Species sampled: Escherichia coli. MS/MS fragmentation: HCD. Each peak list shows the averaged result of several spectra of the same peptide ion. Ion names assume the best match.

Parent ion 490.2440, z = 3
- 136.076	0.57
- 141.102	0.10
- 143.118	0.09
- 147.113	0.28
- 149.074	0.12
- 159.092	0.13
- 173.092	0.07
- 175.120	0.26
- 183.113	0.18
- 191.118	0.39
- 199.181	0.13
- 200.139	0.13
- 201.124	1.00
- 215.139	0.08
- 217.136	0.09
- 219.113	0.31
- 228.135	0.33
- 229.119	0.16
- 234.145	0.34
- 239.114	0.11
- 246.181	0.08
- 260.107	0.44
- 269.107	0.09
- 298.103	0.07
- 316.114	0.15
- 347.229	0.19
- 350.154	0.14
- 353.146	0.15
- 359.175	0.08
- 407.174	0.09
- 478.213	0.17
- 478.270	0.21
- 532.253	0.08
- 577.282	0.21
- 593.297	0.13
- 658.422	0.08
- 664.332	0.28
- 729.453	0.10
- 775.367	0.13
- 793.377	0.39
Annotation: 147.113: y1 +K, 234.145: y2 +S, 347.229: y3 +L, 478.270: y4 +M, 593.297: y5 +D, 664.332: y6 +A, 793.377: y7 +E, 219.113: b2 +AF, 350.154: b3 +M, 478.213: b4 +Q, 577.282: b5 +V, 775.367: y7-18, 191.118: a2, 298.103: EAD-18 internal, 316.114: EAD internal, 359.175: MQV internal, 407.174: FMQ internal
Leading candidate: AFMQVVEADMLSK, 0.99
Modified residues: none | Elemental formula: C64H105N15O20S2 | Calculated monoisotopic mass: 1467.7102 Da | Explained intensity: 44% | Stretches of unproven order: A1-F2